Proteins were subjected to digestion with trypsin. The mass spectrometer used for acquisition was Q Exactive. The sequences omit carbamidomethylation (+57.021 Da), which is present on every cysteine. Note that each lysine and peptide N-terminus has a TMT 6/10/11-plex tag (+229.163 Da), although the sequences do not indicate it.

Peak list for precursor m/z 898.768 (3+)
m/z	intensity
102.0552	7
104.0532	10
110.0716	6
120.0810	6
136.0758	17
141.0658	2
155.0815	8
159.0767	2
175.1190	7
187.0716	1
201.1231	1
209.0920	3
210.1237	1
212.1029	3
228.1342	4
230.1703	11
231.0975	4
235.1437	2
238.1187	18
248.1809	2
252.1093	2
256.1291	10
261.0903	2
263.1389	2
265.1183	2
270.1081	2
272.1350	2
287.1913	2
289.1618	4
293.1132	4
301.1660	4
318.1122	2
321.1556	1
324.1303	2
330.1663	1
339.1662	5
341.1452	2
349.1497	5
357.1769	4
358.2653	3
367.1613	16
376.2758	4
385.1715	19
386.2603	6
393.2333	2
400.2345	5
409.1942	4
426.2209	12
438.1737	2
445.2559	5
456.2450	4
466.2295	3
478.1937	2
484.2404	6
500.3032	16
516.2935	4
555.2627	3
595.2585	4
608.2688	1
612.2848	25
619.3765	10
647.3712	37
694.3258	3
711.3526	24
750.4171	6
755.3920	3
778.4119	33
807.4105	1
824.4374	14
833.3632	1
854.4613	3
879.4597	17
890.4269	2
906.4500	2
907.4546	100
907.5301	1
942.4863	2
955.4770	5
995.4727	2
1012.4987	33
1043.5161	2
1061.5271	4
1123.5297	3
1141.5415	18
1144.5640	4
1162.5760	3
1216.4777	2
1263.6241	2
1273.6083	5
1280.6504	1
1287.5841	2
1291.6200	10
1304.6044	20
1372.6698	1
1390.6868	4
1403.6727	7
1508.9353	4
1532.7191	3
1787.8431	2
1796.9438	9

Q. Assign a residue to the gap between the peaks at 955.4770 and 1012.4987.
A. gap=57.0217; residue=glycine (G); residue mass=57.0215

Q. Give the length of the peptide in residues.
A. 22 residues in total.

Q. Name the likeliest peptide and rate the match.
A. GVNFMEPGTEVYEGMIVGEHNR
Match confidence: very strong, 99%

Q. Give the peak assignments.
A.
175.12,y1 +R
289.16,y2 +N
426.22,y3 +H
555.26,y4 +E
612.28,y5 +G
711.35,y6 +V
824.44,y7 +I
955.48,y8 +M
1012.50,y9 +G
1141.54,y10 +E
1304.60,y11 +Y
1403.67,y12 +V
1532.72,y13 +E
1787.84,y16 +PGT
287.19,b1 +G
386.26,b2 +V
500.30,b3 +N
647.37,b4 +F
778.41,b5 +M
907.45,b6 +E
1061.53,b8 +PG
1162.58,b9 +T
1291.62,b10 +E
1390.69,b11 +V
272.14,y2-NH3
409.19,y3-NH3
595.26,y5-NH3
694.33,y6-NH3
807.41,y7-NH3
995.47,y9-NH3
1123.53,y10-H2O
1287.58,y11-NH3
890.43,b6-NH3
1043.52,b8-H2O
1144.56,b9-H2O
1273.61,b10-H2O
1372.67,b11-H2O
358.27,a2
619.38,a4
750.42,a5
879.46,a6
1263.62,a10
141.07,int GT-H2O
155.08,int PG
159.08,int GT
187.07,int EG
231.10,int TE
235.14,int VY-CO
238.12,int PGT-H2O
252.11,int HN
256.13,int PGT
261.09,int ME
263.14,int VY
265.12,int YE-CO
293.11,int YE
318.11,int EGM
324.13,int GEH
330.17,int TEV
385.17,int EPGT
438.17,int GEHN
484.24,int PGTEV
102.06,immonium E
104.05,immonium M
110.07,immonium H
120.08,immonium F
136.08,immonium Y
230.17,whole tag

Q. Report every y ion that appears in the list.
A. y1, y2, y3, y4, y5, y6, y7, y8, y9, y10, y11, y12, y13 and y16.

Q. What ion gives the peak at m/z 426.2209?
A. Assignment for m/z 426.2209: y3, i.e. the last 3 residues (HNR), charge 1+.

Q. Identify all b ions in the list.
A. b1, b2, b3, b4, b5, b6, b8, b9, b10 and b11.

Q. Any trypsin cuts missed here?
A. No missed sites.